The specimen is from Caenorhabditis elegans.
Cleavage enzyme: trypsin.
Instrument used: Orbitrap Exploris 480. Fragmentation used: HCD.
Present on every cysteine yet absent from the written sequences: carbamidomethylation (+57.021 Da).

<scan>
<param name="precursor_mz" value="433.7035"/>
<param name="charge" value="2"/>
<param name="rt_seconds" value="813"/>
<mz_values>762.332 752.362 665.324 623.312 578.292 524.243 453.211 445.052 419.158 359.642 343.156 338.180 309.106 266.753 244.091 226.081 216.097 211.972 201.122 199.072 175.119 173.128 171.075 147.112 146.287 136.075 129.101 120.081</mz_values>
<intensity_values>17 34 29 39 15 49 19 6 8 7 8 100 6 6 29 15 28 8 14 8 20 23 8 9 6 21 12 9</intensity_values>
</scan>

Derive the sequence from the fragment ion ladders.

The precursor's neutral mass is 865.392 Da, given m/z 433.7035 and charge 2+.

y series (read from the C-terminus; start 19.018, water plus a proton):
y1 175.119: +156.101 = R
y2 338.180: +163.061 = Y
y3 453.211: +115.031 = D
y4 524.243: +71.032 = A
y5 623.312: +99.069 = V
y6 752.362: +129.050 = E
Spacing between the final y ion and MH+: 114.04 = N

b ladder, read from the N-terminal end, beginning with a proton (1.007):
b2 244.091: +243.084 = a gap, perhaps D + Q, or E + N, or G + W
b3 343.156: +99.065 = V

This spectrum was matched to NEVADYR, which has a computed mass of 865.393 Da.

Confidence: very high
Matched peaks: 136.075 imm Y; 175.119 y1; 216.097 a2; 226.081 b2-H2O; 244.091 b2; 338.180 y2; 343.156 b3; 453.211 y3; 524.243 y4; 623.312 y5; 752.362 y6